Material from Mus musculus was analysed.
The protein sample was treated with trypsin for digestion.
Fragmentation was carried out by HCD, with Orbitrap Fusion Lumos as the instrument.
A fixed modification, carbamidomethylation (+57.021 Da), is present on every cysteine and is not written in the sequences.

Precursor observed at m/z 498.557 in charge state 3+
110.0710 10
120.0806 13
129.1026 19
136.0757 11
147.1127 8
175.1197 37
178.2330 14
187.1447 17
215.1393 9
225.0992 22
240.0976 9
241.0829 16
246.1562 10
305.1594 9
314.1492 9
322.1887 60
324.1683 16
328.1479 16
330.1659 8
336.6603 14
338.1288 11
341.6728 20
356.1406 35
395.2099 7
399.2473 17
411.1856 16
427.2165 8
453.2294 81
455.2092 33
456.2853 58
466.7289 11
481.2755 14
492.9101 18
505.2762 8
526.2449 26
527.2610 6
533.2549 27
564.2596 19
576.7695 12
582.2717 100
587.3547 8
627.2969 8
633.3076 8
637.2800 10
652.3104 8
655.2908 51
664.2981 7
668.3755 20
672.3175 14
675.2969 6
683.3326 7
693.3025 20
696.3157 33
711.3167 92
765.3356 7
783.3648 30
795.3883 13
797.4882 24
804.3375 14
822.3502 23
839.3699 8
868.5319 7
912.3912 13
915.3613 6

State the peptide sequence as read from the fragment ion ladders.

With a charge of 3+, the precursor at m/z 498.557 amounts to 1492.649 Da as a neutral molecule.

The y series goes from the C-terminus, and its starting value is water plus a proton (19.018):
y1 175.1197: +156.1019 = R
y2 322.1887: +147.0690 = F
y3 453.2294: +131.0407 = M
y4 582.2717: +129.0423 = E
y5 711.3167: +129.0450 = E
y6 839.3699: +128.0532 = Q
From the final y ion to the whole peptide (MH+): 654.29 = a gap of unknown composition

b fragments, read from the N-terminus, starting with one proton (1.007):
b? 356.1406: +355.1333 = a gap of unknown composition
b? 455.2092: +99.0686 = V
b? 526.2449: +71.0357 = A
b? 655.2908: +129.0459 = E
b? 912.3912: +257.1004 = tentatively A + W, or C(+57.02) + P, or E + Q, order unknown

Putting the steps together: <gap 355.1333>VAEQEEMFR. This is not a full sequence.

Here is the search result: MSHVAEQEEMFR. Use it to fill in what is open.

MSH weighs 355.131, for the gap of 355.1333.
The peptide's calculated mass is 1492.644 Da.

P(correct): 0.99
Fragment annotation:
* 110.0710 = imm. H
* 120.0806 = imm. F
* 175.1197 = y1
* 225.0992 = SH internal
* 305.1594 = y2-NH3
* 322.1887 = y2
* 324.1683 = SHV internal
* 328.1479 = b6^2
* 338.1288 = b3-H2O
* 356.1406 = b3
* 411.1856 = y6-H2O^2
* 427.2165 = a4
* 453.2294 = y3
* 455.2092 = b4
* 526.2449 = b5
* 564.2596 = y4-H2O
* 582.2717 = y4
* 627.2969 = a6
* 637.2800 = b6-H2O
* 655.2908 = b6
* 693.3025 = y5-H2O
* 711.3167 = y5
* 765.3356 = b7-H2O
* 822.3502 = y6-NH3
* 839.3699 = y6
* 912.3912 = b8